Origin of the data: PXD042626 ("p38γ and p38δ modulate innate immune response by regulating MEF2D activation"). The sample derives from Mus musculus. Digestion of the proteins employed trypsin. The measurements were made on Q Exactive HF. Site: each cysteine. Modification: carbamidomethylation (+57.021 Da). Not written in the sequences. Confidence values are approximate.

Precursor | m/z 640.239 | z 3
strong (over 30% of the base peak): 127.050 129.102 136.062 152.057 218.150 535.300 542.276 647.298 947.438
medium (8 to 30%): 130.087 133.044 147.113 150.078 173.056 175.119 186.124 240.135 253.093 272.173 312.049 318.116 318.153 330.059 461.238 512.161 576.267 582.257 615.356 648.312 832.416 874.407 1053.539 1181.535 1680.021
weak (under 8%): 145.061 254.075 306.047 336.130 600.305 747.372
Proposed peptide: GDCS(ph)DEEVDGKADGADAK
Conf.: probable
Mods: phosphorylation on S4; Formula: C70H112N21O38PS; Calculated mass: 1917.6935 Da; Intensity explained: 38%; Cleavages seen: 8 of 17; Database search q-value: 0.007; Protein: Myosin-9 (Myh9, Q8VDD5); Residues: 1940-1957; Protein's organism: Mus musculus; Peptide ends: one end was not made by the enzyme
Fragment ions:
129.10	y1-18
218.15	y2
647.30	y7
947.44	y10
147.11	y1
461.24	y5
133.04	imm(C(cam))
130.09	y1-17
173.06	b2
832.42	y9
576.27	y6
145.06	a2